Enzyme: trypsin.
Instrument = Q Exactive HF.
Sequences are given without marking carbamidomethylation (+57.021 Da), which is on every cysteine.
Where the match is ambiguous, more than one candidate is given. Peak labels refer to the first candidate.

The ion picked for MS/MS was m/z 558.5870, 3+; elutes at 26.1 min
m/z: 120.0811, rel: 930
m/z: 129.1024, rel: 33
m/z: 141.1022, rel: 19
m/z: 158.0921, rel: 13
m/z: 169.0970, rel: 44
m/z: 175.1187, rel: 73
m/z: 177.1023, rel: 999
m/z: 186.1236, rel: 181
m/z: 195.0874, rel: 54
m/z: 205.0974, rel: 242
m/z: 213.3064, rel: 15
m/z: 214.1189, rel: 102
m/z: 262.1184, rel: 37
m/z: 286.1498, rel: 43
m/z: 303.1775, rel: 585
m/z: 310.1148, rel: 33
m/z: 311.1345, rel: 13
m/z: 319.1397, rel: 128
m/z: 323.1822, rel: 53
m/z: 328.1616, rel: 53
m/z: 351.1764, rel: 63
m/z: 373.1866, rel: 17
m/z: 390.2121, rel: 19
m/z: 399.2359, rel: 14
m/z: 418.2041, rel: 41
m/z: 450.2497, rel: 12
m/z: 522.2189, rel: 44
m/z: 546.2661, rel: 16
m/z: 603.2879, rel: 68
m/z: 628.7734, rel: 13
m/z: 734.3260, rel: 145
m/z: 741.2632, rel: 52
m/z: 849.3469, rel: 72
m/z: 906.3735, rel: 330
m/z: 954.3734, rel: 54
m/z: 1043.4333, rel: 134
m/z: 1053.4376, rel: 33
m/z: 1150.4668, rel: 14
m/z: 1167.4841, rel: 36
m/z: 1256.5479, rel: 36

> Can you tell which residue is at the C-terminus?
R, that is, arginine.

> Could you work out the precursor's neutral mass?
1672.739 Da, which is the difference m/z − 1.00728 multiplied by 3.

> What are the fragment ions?
- a2, 177.1023
- immonium F, 120.0811
- y2, 303.1775
- y8, 906.3735
- b2, 205.0974
- int. NV-CO, 186.1236
- y6, 734.3260
- y9, 1043.4333
- b3, 319.1397
- int. NV, 214.1189
- y1, 175.1187
- y7, 849.3469
- y5, 603.2879
- int. GGVH, 351.1764
- int. HG, 195.0874
- int. NVGG, 328.1616
- y9²⁺, 522.2189
- y2-NH3, 286.1498
- b4, 418.2041
- int. FN, 262.1184
- b13, 1256.5479
- int. HGD, 310.1148
- a4, 390.2121
- y4, 546.2661
- y1-NH3, 158.0921
- b13²⁺, 628.7734

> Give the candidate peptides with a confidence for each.
GFNVGGVHGDMGQDQR
Confidence: near certain

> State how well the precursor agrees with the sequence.
The mass error is +0.9 ppm, as the calculated m/z is 558.5865.

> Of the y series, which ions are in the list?
y1, y2, y4, y5, y6, y7, y8 and y9.

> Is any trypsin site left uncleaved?
It has none.

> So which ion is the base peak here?
The signal at m/z 177.1023 is annotated a2: the first 2 residues (GF), charge 1+, minus CO.